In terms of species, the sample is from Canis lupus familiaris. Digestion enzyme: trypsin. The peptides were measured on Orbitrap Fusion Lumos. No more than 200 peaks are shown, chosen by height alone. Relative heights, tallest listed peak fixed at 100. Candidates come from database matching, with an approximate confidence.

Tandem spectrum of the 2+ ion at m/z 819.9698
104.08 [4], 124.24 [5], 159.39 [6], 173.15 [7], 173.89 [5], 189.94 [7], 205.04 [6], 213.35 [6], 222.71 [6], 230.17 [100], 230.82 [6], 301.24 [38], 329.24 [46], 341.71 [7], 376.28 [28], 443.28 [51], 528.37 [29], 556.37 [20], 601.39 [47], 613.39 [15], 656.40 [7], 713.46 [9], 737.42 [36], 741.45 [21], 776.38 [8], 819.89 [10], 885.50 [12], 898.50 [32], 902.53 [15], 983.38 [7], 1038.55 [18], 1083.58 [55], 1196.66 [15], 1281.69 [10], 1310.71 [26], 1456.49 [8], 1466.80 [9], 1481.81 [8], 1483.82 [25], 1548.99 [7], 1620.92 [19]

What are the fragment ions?
376.28,y1 +K(tmt)
601.39,y3 +PQ
898.50,y6 +GSH(ox)
1083.58,y8 +GQ
1196.66,y9 +I
1310.71,y10 +N
329.24,b1 +(tmt)-V
443.28,b2 +N
556.37,b3 +I
613.39,b4 +G
741.45,b5 +Q
885.50,b7 +GS
1038.55,b8 +H(ox)
737.42,y4-17
301.24,a1
528.37,a3
713.46,a5
230.17,intact tag

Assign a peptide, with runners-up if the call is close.
(tmt)-VNIGQGSH(ox)PQK(tmt) (fairly confident)

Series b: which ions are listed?
b1, b2, b3, b4, b5, b7 and b8.

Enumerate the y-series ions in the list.
y1, y3, y6, y8, y9 and y10.

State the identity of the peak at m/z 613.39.
That peak, m/z 613.39, is b4: the first 4 residues (VNIG), charge 1+.